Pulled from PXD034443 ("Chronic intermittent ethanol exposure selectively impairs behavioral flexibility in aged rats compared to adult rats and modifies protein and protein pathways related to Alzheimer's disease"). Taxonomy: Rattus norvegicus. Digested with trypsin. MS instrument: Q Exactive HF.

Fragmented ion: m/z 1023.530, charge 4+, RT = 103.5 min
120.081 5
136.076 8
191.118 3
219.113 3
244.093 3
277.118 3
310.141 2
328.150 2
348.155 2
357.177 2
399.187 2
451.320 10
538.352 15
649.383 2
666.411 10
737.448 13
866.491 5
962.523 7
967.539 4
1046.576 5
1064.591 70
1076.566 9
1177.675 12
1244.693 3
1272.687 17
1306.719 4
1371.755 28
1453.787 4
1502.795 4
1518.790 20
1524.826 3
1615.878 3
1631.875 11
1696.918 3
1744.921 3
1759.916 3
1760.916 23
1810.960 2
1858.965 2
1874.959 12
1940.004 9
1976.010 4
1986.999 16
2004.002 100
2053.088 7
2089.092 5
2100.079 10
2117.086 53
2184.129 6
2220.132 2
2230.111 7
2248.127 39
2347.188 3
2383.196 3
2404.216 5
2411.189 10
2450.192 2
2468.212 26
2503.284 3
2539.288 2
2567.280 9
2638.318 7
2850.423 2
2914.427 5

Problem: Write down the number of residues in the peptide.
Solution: Length: 31 residues.

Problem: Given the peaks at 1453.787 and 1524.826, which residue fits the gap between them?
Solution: Peak-to-peak difference 71.039; matches alanine (A), residue mass 71.037.

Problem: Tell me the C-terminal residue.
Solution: K, that is, lysine.

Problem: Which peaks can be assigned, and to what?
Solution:
y1	451.320
y2	538.352
y3	666.411
y4	737.448
y5	866.491
y6	967.539
y7	1064.591
y8	1177.675
y9	1306.719
y10	1453.787
y11	1524.826
b6	962.523
b7	1076.566
b9	1272.687
b10	1371.755
b11	1518.790
b12	1631.875
b13	1760.916
b14	1874.959
b15	2004.002
b16	2117.086
b17	2248.127
b18	2411.189
b19	2468.212
b20	2567.280
b21	2638.318
b23	2914.427
y3-NH3	649.383
y7-H2O	1046.576
b13-CH4SO	1696.918
b14-CH4SO	1810.960
b15-CH4SO	1940.004
b16-CH4SO	2053.088
b16-NH3	2100.079
b17-CH4SO	2184.129
b17-H2O	2230.111
b18-CH4SO	2347.188
b19-CH4SO	2404.216
b19-H2O	2450.192
b20-CH4SO	2503.284
b23-CH4SO	2850.423
a9	1244.693
a15	1976.010
a16	2089.092
a17	2220.132
a18	2383.196
a20	2539.288
AF-CO internal	191.118
AF internal	219.113
EN internal	244.093
FE internal	277.118
PTE-H2O internal	310.141
PTE internal	328.150
AFE internal	348.155
LEN internal	357.177
PTEA internal	399.187
imm F	120.081
imm Y	136.076

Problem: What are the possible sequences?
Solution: (+304.21)-SAIRDDNPVVM(+15.99)LENELMYGVAFELPTEAQSK(+304.21)
Conf.: 95%
Other contenders: (+304.21)-SAIRDDNPVVMLENELM(+15.99)YGVAFELPTEAQSK(+304.21) (5%)
Localization is not certain.